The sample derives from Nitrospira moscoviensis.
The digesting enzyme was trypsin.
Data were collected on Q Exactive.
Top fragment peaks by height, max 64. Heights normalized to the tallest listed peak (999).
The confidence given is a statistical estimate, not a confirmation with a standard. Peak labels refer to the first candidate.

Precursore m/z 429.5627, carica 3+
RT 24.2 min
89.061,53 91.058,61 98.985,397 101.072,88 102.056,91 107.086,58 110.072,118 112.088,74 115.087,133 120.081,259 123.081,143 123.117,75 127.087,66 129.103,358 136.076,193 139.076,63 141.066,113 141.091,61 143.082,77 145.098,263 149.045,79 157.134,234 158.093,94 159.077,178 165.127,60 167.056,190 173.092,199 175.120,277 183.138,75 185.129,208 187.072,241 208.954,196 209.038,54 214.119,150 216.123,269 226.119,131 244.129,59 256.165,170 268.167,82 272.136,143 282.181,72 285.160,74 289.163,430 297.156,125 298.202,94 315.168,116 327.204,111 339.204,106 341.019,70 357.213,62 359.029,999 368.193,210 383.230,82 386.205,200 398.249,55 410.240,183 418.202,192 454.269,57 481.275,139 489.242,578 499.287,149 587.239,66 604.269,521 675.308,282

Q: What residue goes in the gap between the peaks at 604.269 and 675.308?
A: Observed 71.039, residue mass 71.037, matched to alanine (A).

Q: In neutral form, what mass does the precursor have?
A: It comes to 1285.666 Da, via (m/z − 1.00728) × 3.

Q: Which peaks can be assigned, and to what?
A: 175.120 = y1 | 289.163 = y2 | 418.202 = y3 | 489.242 = y4 | 604.269 = y5 | 675.308 = y6 | 173.092 = b2 | 357.213 = b4 | 499.287 = b6 | 158.093 = y1-17 | 272.136 = y2-17 | 587.239 = y5-17 | 268.167 = b3-18 | 339.204 = b4-18 | 410.240 = b5-18 | 481.275 = b6-18 | 145.098 = a2 | 214.119 = AAA internal | 256.165 = AIA internal | 327.204 = AIAA internal | 102.056 = Imm-E | 112.088 = Imm-R-17

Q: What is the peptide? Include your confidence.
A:
1) TAIAAALADAENR | 99%

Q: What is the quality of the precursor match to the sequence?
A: From the calculated m/z, 429.5615, an error of +2.8 ppm follows.

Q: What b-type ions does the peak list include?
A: b2, b4 and b6.

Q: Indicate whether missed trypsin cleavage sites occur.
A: No missed cleavages.